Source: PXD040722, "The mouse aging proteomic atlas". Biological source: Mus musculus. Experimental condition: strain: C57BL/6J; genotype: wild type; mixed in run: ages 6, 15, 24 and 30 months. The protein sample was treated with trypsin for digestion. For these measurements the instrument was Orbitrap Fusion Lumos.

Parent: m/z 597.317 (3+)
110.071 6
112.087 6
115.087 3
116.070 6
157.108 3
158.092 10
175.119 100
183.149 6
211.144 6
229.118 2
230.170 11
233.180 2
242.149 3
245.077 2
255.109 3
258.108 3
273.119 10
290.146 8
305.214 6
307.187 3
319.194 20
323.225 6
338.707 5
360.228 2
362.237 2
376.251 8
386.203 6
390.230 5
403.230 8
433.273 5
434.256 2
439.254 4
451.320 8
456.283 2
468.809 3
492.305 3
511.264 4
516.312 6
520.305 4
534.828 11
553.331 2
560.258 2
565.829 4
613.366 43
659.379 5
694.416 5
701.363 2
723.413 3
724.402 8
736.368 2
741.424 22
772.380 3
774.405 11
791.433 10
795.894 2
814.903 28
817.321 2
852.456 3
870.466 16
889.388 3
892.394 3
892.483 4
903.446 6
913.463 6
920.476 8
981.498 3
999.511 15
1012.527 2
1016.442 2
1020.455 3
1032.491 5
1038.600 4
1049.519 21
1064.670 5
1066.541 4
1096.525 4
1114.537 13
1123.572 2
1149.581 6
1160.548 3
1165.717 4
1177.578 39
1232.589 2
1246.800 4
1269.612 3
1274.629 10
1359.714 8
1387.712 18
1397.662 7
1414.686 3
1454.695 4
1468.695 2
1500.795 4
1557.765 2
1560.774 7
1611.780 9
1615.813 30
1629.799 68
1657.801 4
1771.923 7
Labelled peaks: Imm-R-NH3 = 112.087 | y1-H2O+ = 157.108 | y1-NH3+ = 158.092 | y1+ = 175.119 | int. PL-CO = 183.149 | int. PL = 211.144 | int. LD = 229.118 | int. DE = 245.077 | int. EQ = 258.108 | y2-NH3+ = 273.119 | y2+ = 290.146 | cleaved tag = 305.214 | y5++ = 307.187 | b4++ = 338.707 | b1+ = 376.251 | y3-NH3+ = 386.203 | y3+ = 403.230 | b2+ = 433.273 | int. PLLD = 439.254 | a3+ = 492.305 | y4+ = 516.312 | b3+ = 520.305 | y5+ = 613.366 | b4-NH3+ = 659.379 | y6-H2O+ = 723.413 | y6-NH3+ = 724.402 | y6+ = 741.424 | b5-NH3+ = 774.405 | b5+ = 791.433 | y7-H2O+ = 852.456 | y7+ = 870.466 | a6+ = 892.483 | b6-NH3+ = 903.446 | b6+ = 920.476 | y8-H2O+ = 981.498 | y8+ = 999.511 | b7-NH3+ = 1032.491 | b7+ = 1049.519 | y9-H2O+ = 1096.525 | y9+ = 1114.537 | a8+ = 1149.581 | b8-NH3+ = 1160.548 | b8+ = 1177.578 | b9+ = 1274.629 | a10+ = 1359.714 | b10+ = 1387.712 | y12-NH3+ = 1397.662 | y12+ = 1414.686 | b11+ = 1500.795 | b12+ = 1615.813
Rank 1: (tmtpro)-AGSRDEEQPLLDR
Certainty: 0.99
Monoisotopic mass: 1788.9291 Da
Cleavages seen: 12 of 12
Protein: SUN domain-containing protein 1 (Sun1, Q9D666)
Location: 598-610
Measured neutral mass: 1788.929 Da
Residues the ladder does not order: none